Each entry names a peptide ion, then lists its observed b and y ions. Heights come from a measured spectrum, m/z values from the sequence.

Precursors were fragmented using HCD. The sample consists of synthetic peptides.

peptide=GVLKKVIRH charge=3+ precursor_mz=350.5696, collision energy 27
156.077 40 y_1
157.097 18 b_2
213.135 4 y_3++
262.669 8 y_4++
312.178 11 y_2
313.223 3 b_6++
326.716 16 y_5++
390.764 50 y_6++
425.262 38 y_3
447.306 100 y_7++
524.330 39 y_4
526.371 5 b_5
625.440 3 b_6
652.425 80 y_5
738.524 8 b_7
780.520 4 y_6

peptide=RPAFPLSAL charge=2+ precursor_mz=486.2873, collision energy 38
132.102 37 y_1
203.139 19 y_2
236.637 1 b_4++
254.161 3 b_2
285.163 9 b_5++
290.171 2 y_3
325.198 8 b_3
385.221 2 b_7++
472.267 100 b_4
500.308 1 y_5
569.319 5 b_5
682.404 24 b_6
769.436 26 b_7
840.473 9 b_8

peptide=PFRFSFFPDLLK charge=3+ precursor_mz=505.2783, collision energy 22
147.113 9 y_1
245.128 1 b_2
260.197 2 y_2
274.653 1 b_4++
293.184 31 y_5++
318.169 7 b_5++
366.718 13 y_6++
373.281 12 y_3
391.703 23 b_6++
401.230 2 b_3
440.252 2 y_7++
465.237 38 b_7++
488.308 3 y_4
513.763 1 b_8++
548.298 3 b_4
571.277 21 b_9++
585.361 100 y_5
627.819 11 b_10++
635.330 12 b_5
635.353 12 y_10++
684.361 2 b_11++
708.887 27 y_11++
732.429 16 y_6
782.398 34 b_6
879.497 3 y_7
929.467 14 b_7
1141.547 2 b_9
1254.631 2 b_10

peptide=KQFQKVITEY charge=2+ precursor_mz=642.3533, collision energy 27
182.081 51 y_1
257.161 28 b_2
311.124 34 y_2
330.695 1 b_5++
380.229 11 b_6++
404.229 30 b_3
412.171 62 y_3
487.295 28 b_8++
514.277 4 y_8++
525.255 14 y_4
532.288 25 b_4
551.816 100 b_9++
578.306 4 y_9++
624.324 9 y_5
660.383 35 b_5
752.419 20 y_6
759.451 53 b_6
872.535 93 b_7
880.477 11 y_7
973.583 39 b_8
1027.546 49 y_8
1102.625 14 b_9
1155.604 23 y_9

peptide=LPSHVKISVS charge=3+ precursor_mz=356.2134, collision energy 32
106.050 100 y_1
205.118 14 y_2
211.144 8 b_2
331.703 8 b_6++
385.232 21 y_7++
428.748 13 y_8++
435.235 10 b_4
477.274 8 y_9++
533.329 22 y_5
534.303 15 b_5
632.398 15 y_6
662.398 14 b_6
769.457 6 y_7
856.489 5 y_8

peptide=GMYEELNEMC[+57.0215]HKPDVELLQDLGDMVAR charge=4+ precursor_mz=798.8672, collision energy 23
175.119 3 y_1
189.069 4 b_2
238.636 1 y_4++
246.156 6 y_2
324.660 1 y_6++
345.224 9 y_3
352.133 4 b_3
381.202 7 y_7++
438.716 1 y_8++
476.265 14 y_4
481.175 2 b_4
502.745 9 y_9++
559.287 2 y_10++
591.292 22 y_5
610.218 2 b_5
648.313 100 y_6
654.939 1 b_16+++
692.634 3 b_17+++
723.302 2 b_6
730.329 3 b_18+++
761.397 17 y_7
773.015 2 b_19+++
811.357 8 b_20+++
876.424 31 y_8
917.384 2 b_15++
966.387 1 b_8
981.905 10 b_16++
1004.483 11 y_9
1038.447 30 b_17++
1094.989 22 b_18++
1159.019 5 b_19++
1216.532 32 b_20++
1359.098 2 b_23++

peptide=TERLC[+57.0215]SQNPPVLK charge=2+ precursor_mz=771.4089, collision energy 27
147.113 14 y_1
260.197 23 y_2
456.318 5 y_4
495.227 17 b_8++
543.753 12 b_9++
553.371 62 y_5
592.280 15 b_10++
641.814 17 b_11++
656.364 17 y_11++
698.356 13 b_12++
875.404 14 b_7
989.447 100 b_8
1086.500 8 b_9
1282.621 22 b_11
1395.705 13 b_12

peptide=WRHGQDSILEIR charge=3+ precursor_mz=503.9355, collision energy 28
175.119 7 y_1
240.627 1 b_3++
265.668 7 y_4++
269.138 3 b_4++
288.203 39 y_2
322.211 2 y_5++
333.167 22 b_5++
343.188 8 b_2
390.680 45 b_6++
417.246 30 y_3
434.196 60 b_7++
480.247 8 b_3
490.738 24 b_8++
530.330 100 y_4
537.268 5 b_4
547.281 11 b_9++
584.309 11 y_10++
611.802 14 b_10++
643.414 26 y_5
662.360 9 y_11++
665.327 4 b_5
668.344 1 b_11++
730.446 28 y_6
780.354 6 b_6
845.473 20 y_7
867.386 14 b_7
973.531 1 y_8
980.470 7 b_8
1030.553 2 y_9

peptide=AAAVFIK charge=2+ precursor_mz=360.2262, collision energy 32
143.081 100 b_2
147.113 64 y_1
214.119 16 b_3
253.670 2 y_4++
260.197 75 y_2
289.189 1 y_5++
313.187 2 b_4
324.708 1 y_6++
407.265 75 y_3
460.255 1 b_5
506.334 33 y_4
577.371 64 y_5
648.408 24 y_6

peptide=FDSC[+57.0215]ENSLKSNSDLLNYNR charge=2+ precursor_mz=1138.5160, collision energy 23
175.119 7 y_1
289.162 5 y_2
452.225 5 y_3
566.268 8 y_4
679.352 6 y_5
792.436 21 y_6
819.416 5 y_14++
953.367 8 b_8
963.952 5 y_16++
994.495 5 y_8
1007.468 100 y_17++
1108.538 7 y_9
1168.494 5 b_10
1195.570 27 y_10
1323.665 20 y_11
1484.596 18 b_13
1710.764 6 b_15